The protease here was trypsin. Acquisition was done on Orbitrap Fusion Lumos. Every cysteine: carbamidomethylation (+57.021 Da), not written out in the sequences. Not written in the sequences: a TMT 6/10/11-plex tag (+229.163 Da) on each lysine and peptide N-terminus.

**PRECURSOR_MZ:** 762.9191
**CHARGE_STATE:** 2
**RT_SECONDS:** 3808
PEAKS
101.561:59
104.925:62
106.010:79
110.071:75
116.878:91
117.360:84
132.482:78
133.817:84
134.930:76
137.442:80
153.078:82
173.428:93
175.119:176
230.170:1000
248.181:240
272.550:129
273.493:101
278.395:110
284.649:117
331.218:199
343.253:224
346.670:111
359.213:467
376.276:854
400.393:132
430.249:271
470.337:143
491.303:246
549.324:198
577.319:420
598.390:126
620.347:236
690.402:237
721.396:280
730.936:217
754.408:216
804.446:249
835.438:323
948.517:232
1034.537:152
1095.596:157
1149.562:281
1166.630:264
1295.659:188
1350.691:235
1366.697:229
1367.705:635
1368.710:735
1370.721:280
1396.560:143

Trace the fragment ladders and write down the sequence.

Since the precursor at m/z 762.9191 has charge 2+, its neutral mass is 1523.824 Da.

y-ion series, C-terminus onward, starting at 19.018 (water plus a proton):
y1 376.276: +357.258 = K(+229.16)
y2 491.303: +115.027 = D
y3 620.347: +129.044 = E
y4 721.396: +101.049 = T
y5 835.438: +114.042 = N
y6 948.517: +113.079 = L/I
y7 1095.596: +147.079 = F
y8 1166.630: +71.034 = A
Remaining mass between the last y ion and MH+: 358.20 = E with the terminal +229.16

Series: b; read from: N-terminus; start: a proton (1.007):
b1 359.213: +358.206 = E with the terminal +229.16
b2 430.249: +71.036 = A
b3 577.319: +147.070 = F
b4 690.402: +113.083 = L/I
b5 804.446: +114.044 = N
b7 1034.537: +230.091 = possibly E + T, or M + V (order not shown)
b8 1149.562: +115.025 = D
From the last b ion to the whole peptide (MH+ - H2O): 357.26 = K(+229.16)

The peptide matched here is EAFLNTEDK; its mass is calculated as 1523.824 Da. These steps cannot tell L from I.

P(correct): 99%
Fragment assignments: {"230.170": "tag ion", "376.276": "y1", "359.213": "b1", "577.319": "b3", "835.438": "y5", "1149.562": "b8", "721.396": "y4", "430.249": "b2", "1166.630": "y8", "804.446": "b5", "491.303": "y2", "690.402": "b4", "620.347": "y3", "948.517": "y6", "754.408": "precursor-NH3(2+)", "331.218": "a1", "549.324": "a3", "1095.596": "y7", "1034.537": "b7"}